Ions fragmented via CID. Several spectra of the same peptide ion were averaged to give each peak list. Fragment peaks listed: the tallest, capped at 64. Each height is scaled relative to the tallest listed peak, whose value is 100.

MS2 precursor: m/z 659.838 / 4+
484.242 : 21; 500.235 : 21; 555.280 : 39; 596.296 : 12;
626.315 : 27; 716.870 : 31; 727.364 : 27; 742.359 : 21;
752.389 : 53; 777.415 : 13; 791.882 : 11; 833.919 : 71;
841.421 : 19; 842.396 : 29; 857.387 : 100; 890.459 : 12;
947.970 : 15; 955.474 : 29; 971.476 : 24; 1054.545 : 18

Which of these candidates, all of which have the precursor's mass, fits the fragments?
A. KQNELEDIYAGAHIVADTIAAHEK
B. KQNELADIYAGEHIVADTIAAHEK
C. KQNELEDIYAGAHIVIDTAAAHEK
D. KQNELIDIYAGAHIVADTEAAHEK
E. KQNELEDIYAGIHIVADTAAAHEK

C

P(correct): 99%
What each peak is:
- y_4, 484.242
- b_4, 500.235
- y_5, 555.280
- b_5-NH3, 596.296
- y_6, 626.315
- y_14(2+), 716.870
- y_7, 727.364
- b_6, 742.359
- y_15(2+), 752.389
- b_14(2+), 791.882
- y_16(2+), 833.919
- b_15(2+), 841.421
- y_8, 842.396
- b_7, 857.387
- y_17(2+), 890.459
- y_18(2+), 947.970
- y_9, 955.474
- y_10, 1054.545